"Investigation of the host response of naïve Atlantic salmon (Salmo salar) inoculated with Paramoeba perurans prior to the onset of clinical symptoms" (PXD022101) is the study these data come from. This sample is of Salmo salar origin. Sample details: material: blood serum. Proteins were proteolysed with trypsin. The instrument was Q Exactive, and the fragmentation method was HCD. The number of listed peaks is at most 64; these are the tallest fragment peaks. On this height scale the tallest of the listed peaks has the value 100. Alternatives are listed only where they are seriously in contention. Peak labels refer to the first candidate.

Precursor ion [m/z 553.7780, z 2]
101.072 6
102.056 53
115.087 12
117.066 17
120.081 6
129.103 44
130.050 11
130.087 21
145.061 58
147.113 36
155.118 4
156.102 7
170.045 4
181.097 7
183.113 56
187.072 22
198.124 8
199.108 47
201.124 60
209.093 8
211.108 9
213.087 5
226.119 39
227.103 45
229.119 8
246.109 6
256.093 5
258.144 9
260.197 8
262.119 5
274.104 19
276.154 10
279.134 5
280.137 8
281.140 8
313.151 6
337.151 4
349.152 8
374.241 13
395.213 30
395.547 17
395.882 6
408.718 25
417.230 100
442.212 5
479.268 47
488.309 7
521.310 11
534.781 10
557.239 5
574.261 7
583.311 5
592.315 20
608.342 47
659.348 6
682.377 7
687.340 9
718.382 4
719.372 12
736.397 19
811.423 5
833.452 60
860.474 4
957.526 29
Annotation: y1+ at 147.113, y2+ at 260.197, y3+ at 374.241, y4+ at 521.310, y5+ at 608.342, y6+ at 736.397, y7+ at 833.452, y7++ at 417.230, b2+ at 145.061, b3+ at 274.104, y1-H2O+ at 129.103, y1-NH3+ at 130.087, y6-NH3+ at 719.372, y7-NH3++ at 408.718, b3-H2O+ at 256.093, a2+ at 117.066, a3+ at 246.109, int(PQS) at 313.151, int(SFN) at 349.152, int(PQSFN) at 574.261, imm. Q at 101.072, imm. E at 102.056, imm. F at 120.081
Candidates, best first:
#1 SGEPQSFNLK	0.99
Calculated mass: 1105.5404 Da
Precursor mass error: +1.0 ppm
Share of listed intensity explained: 49%
Cleavages seen: 8 of 9
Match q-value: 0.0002
Observed mass: 1105.541 Da